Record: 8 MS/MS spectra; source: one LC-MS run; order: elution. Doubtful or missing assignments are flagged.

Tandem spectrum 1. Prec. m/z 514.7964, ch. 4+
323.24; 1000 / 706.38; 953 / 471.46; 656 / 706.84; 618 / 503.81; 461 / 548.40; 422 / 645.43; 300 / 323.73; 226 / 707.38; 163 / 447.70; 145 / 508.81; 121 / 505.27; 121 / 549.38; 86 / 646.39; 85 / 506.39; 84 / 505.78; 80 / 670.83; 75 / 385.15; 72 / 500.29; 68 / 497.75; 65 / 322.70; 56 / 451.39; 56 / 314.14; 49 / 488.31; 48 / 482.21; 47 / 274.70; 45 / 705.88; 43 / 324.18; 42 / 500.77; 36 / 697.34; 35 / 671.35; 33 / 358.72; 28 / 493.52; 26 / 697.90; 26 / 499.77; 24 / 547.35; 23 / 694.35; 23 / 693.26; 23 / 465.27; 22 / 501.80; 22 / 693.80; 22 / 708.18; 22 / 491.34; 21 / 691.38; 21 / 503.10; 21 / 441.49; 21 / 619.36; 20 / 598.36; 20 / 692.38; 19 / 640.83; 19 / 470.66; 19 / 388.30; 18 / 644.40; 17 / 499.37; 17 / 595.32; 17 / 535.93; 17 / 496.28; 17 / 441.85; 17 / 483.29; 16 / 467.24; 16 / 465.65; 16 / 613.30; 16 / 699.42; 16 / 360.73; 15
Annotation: y1 +K[TMTpro] (451.39); y2 +P (548.40); y3 +P (645.43); y3 2+ (323.24); b9 3+ (447.70); b10 2+ +A (706.38); b10 3+ (471.46); b11 3+ +P (503.81); b6-H2O 2+ (505.27); y2 isotope (549.38); y3 isotope (646.39)
Shortlist: {"HSLEQK[TMTpro]PTDAPPK[TMTpro]": "99%"}
Cleavages seen: 4 of 12; Source protein: HLA class II histocompatibility antigen gamma chain (CD74, P04233); Location: 196-208

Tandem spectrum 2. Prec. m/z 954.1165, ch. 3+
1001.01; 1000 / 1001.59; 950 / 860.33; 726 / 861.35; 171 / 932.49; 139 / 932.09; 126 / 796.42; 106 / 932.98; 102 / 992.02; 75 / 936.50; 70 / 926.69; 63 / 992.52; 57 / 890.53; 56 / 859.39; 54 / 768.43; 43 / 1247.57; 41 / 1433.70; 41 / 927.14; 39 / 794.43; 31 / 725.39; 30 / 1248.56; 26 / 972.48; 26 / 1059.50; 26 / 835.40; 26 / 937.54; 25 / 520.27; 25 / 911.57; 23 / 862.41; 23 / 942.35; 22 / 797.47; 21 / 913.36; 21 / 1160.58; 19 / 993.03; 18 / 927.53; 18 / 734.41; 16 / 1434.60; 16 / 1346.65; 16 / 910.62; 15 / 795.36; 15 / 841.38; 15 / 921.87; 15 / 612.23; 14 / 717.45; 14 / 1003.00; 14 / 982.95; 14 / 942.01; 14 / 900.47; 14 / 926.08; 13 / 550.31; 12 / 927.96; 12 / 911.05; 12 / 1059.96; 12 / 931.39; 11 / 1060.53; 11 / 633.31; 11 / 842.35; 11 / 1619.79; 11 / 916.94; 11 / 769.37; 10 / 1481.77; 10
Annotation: y6 (520.27); y9 +TTI (835.40); y10 +H (972.48); y11 +S (1059.50); y13 +ST (1247.57); y14 +V (1346.65); y15 +S (1433.70); y17 +SV (1619.79); y21 2+ (1001.01); b5 (860.33); y21-H2O 2+ (992.02); b6-H2O (913.36); b5 isotope (861.35); y13 isotope (1248.56); y15 isotope (1434.60)
Shortlist: {"[TMTpro]-MSGEC[Trioxidation]APNVSVSVSTSHTTISGGGSR": "80%"}

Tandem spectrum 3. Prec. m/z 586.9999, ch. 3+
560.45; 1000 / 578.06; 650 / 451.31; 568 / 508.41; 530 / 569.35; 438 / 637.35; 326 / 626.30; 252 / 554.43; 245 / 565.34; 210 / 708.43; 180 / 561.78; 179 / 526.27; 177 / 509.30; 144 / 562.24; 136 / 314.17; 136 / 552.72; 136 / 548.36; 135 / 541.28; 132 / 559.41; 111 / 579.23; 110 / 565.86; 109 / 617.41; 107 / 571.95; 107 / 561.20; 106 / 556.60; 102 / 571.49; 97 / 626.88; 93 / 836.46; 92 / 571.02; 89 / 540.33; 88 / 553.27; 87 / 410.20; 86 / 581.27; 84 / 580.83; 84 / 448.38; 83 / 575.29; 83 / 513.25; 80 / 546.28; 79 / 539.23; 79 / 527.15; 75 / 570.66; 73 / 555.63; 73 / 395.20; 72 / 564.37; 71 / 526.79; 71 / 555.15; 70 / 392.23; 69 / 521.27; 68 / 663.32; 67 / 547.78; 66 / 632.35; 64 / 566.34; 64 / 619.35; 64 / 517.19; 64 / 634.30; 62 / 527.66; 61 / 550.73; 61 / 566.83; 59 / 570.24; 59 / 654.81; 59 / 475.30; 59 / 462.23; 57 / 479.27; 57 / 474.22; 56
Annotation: y1 +K[TMTpro] (451.31); y2 +G (508.41); y3 +E (637.35); y4 +A (708.43); y6 +GA (836.46); y7 2+ +L (475.30); b2 +K[TMTpro]D (548.36); b3 +D (663.32); b5 2+ +FL (462.23); b7 2+ +GA (526.27); b8 2+ +A (561.78); b9 2+ +E (626.30); y3-H2O (619.35); b9-H2O 2+ (617.41); parent-H2O 3+ (581.27); y2 isotope (509.30)
Shortlist: {"K[TMTpro]DDFLGAAEGK[TMTpro]": "90%"}
Cleavages seen: 8 of 10; Source protein: Cell division cycle-associated protein 2 (CDCA2, Q69YH5); Location: 766-776

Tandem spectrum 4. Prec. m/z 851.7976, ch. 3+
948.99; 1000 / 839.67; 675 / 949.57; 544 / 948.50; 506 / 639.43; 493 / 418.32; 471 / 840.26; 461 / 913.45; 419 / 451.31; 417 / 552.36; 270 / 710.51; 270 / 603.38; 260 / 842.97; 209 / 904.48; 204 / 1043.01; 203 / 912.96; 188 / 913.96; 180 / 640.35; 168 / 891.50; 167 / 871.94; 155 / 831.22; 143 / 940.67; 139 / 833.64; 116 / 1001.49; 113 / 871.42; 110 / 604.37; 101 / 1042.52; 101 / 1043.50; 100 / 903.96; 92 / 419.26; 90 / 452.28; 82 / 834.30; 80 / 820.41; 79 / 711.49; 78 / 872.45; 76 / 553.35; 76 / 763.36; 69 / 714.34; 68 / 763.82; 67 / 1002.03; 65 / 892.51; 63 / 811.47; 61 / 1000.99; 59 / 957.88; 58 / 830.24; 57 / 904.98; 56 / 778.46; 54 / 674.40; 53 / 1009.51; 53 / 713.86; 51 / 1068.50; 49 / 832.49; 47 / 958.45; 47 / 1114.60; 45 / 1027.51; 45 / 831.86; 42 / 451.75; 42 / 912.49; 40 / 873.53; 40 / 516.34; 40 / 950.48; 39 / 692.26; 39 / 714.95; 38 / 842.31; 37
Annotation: y1 +K[TMTpro] (451.31); y2 +T (552.36); y3 +S (639.43); y4 +A (710.51); y5 +T (811.47); y6 +T (912.49); y7 +D (1027.51); b1 +[TMTpro]-I (418.32); b5 (891.50); b10 2+ (713.86); b13 2+ +VDT (871.94); b16 2+ +TAS (1001.49); b14-H2O 2+ (912.96); b15-H2O 2+ (948.50); b17-H2O 2+ (1042.52); b1 isotope (419.26); y2 isotope (553.35); y3 isotope (640.35); y4 isotope (711.49); b5 isotope (892.51)
Shortlist: {"[TMTpro]-IPC[Carbamidomethyl]ESPPLEVVDTTASTK[TMTpro] at M+1": "99%"}
Cleavages seen: 10 of 17; Source protein: Proliferation marker protein Ki-67 (MKI67, P46013); Location: 2704-2721

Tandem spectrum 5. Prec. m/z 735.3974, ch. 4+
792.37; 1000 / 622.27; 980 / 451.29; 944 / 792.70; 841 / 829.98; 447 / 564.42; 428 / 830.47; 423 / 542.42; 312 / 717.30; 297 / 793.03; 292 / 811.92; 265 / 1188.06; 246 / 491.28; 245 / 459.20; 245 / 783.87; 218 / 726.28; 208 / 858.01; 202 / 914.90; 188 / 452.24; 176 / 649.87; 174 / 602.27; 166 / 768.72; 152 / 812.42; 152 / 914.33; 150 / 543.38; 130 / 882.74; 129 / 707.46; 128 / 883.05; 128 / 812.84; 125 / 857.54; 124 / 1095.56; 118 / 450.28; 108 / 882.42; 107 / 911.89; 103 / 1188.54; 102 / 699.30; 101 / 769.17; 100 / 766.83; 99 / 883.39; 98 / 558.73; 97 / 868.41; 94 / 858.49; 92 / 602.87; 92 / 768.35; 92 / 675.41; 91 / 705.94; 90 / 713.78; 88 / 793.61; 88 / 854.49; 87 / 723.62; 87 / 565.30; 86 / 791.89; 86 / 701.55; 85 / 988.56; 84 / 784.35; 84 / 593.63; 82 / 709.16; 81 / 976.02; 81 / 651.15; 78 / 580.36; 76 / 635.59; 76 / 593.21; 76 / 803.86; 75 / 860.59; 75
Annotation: y1 +K[TMTpro] (451.29); y2 +L (564.42); y3 +A (635.59); y11 2+ (768.72); y12 2+ +S (811.92); y13 2+ +I (868.41); y14 2+ +S (911.89); y15 2+ +Q (976.02); y15 3+ (651.15); b6 (988.56); b17 2+ (1095.56); y1 isotope (452.24); y2 isotope (565.30)
Shortlist: {"[TMTpro]-QISNLQQSISDAEQ[Deamidated]RGENALK[TMTpro]": "75%", "[TMTpro]-QISNLQQSISDAEQRGEN[Deamidated]ALK[TMTpro]": "20%"}
The fragments leave the site open.
Source protein: Keratin, type II cytoskeletal 1 (KRT1, P04264); Location: 418-438

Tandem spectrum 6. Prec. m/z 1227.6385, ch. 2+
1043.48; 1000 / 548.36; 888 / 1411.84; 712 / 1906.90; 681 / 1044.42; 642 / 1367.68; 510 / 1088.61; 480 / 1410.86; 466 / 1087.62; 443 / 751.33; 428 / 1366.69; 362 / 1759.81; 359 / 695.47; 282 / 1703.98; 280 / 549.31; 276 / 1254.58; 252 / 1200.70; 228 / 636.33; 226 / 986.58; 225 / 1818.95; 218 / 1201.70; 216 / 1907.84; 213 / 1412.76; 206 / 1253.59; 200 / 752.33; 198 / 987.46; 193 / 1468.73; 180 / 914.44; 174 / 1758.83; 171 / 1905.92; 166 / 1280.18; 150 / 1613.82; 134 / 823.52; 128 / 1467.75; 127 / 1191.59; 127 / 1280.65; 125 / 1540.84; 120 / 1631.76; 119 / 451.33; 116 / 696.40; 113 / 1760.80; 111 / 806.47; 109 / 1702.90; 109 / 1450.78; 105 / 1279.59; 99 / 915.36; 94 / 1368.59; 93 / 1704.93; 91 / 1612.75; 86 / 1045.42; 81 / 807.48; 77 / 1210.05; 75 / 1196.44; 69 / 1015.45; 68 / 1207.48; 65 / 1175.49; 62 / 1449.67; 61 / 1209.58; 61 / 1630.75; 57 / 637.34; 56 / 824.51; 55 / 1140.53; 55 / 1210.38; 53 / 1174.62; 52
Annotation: y1 +K[TMTpro] (451.33); y2 +P (548.36); y3 +F (695.47); y4 +Q (823.52); y5 +Y (986.58); y6 +T (1087.62); y7 +I (1200.70); y9 +PI (1410.86); y11 +YE (1702.90); b3 +[TMTpro]-SED (636.33); b4 +D (751.33); b5 +Y (914.44); b6 +E (1043.48); b7 +P (1140.53); b8 +I (1253.59); b9 +I (1366.69); b10 +T (1467.75); b11 +Y (1630.75); b12 +Q (1758.83); b13 +F (1905.92); y4-NH3 (806.47); b10-H2O (1449.67); b11-H2O (1612.75); a6 (1015.45); y2 isotope (549.31); b3 isotope (637.34); y3 isotope (696.40); b4 isotope (752.33); y4 isotope (824.51); b5 isotope (915.36); b6 isotope (1044.42); y7 isotope (1201.70)
Shortlist: {"[TMTpro]-SEDDYEPIITYQFPK[TMTpro] at M+1": "95%"}
Cleavages seen: 12 of 14; Source protein: DENN domain-containing protein 2D (DENND2D, Q9H6A0); Location: 67-81

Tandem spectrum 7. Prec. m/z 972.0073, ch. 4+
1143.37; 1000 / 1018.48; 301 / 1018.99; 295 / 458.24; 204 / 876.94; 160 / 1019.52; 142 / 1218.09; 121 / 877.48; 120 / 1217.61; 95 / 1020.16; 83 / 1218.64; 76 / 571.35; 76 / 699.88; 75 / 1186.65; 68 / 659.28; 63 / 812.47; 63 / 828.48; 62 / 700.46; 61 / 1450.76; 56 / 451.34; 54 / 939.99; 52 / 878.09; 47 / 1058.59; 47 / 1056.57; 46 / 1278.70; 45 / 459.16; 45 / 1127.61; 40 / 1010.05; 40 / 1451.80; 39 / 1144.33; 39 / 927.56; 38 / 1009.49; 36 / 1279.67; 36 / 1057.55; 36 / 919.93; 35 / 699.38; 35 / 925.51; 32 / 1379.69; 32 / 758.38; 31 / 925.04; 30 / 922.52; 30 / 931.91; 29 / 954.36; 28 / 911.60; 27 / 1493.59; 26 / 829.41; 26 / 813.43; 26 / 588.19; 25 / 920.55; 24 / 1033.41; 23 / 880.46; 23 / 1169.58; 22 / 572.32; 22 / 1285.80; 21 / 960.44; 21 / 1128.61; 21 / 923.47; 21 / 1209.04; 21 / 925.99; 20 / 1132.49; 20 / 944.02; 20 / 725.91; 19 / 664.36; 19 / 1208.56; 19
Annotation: y4 (458.24); y5 +L (571.35); y6 +Q (699.38); y7 +E (828.48); y8 +V (927.56); y9 +E (1056.57); y10 +A (1127.61); y13 +PLI (1450.76); y17 2+ (925.04); y19 2+ +SV (1018.48); b8 (1169.58); b11 2+ +ASA (699.88); b14 2+ +PEQ[Deamidated] (877.48); b17 2+ +PSV (1018.99); b21 2+ (1218.09); y4 isotope (459.16); y5 isotope (572.32); y7 isotope (829.41); y9 isotope (1057.55); y10 isotope (1128.61); y13 isotope (1451.80)
Shortlist: {"[TMTpro]-ARDPAPC[Carbamidomethyl]PASAPEQ[Deamidated]PSVPTSLPLIAEVEQLPEGR": "75%", "[TMTpro]-ARDPAPC[Carbamidomethyl]PASAPEQPSVPTSLPLIAEVEQLPEGR at M+1": "15%"}
A deamidated peptide is hard to tell from a heavier isotope of the unmodified one.
Source protein: Sorting nexin-19 (SNX19, Q92543); Location: 271-304

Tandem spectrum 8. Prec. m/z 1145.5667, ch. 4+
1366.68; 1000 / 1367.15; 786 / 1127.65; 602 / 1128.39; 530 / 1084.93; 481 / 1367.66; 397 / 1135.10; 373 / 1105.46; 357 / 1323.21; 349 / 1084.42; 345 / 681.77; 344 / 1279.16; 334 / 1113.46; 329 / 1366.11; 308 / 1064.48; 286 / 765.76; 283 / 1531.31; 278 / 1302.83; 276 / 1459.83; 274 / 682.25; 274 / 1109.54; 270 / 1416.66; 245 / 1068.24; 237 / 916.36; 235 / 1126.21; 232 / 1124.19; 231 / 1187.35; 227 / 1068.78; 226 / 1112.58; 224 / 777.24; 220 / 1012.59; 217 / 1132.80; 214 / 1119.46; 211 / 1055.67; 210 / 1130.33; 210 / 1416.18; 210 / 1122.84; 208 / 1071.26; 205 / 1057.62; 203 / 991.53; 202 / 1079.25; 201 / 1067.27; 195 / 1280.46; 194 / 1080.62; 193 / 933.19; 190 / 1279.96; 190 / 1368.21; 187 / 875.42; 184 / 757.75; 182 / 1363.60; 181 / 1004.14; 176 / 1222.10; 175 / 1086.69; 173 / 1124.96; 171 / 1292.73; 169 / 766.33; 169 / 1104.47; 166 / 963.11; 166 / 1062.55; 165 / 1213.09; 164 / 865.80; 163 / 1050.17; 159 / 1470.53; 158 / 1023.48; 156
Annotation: y20 2+ (1084.42); y22 2+ +FE (1222.10); y23 2+ +N (1279.16); y25 2+ +SS (1366.11); y26 2+ +V (1416.18); b6 (991.53); b7 +A (1062.55)
Shortlist: {"[TMTpro]-ISEQNDADNASVLSVSSNFEPFATDDLGNTVIHLDQALAR at M+1": "15%", "[TMTpro]-ISEQNDADN[Deamidated]ASVLSVSSNFEPFATDDLGNTVIHLDQALAR": "15%", "[TMTpro]-ISEQNDADNASVLSVSSN[Deamidated]FEPFATDDLGNTVIHLDQALAR": "5%"}

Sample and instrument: Organism: Homo sapiens. The sample: strain: Ramos; material: cells; extract: streptavidin enrichment of probe-labelled proteins (protein-directed ABPP); method: TMT multiplex, MS3, Orbitrap; multiplexed conditions: DMSO or competitors FWG-1A, FWG-1B, FWG-2A, FWG-2B (50 µM, 3 h) followed by alkyne probes FWG-3A, FWG-3B, FWG-4A, FWG-4B (10 µM, 1 h); fraction: 06. The peptides result from digestion with trypsin. Frag. method: CID. Fragment tolerance: 0.5 m/z.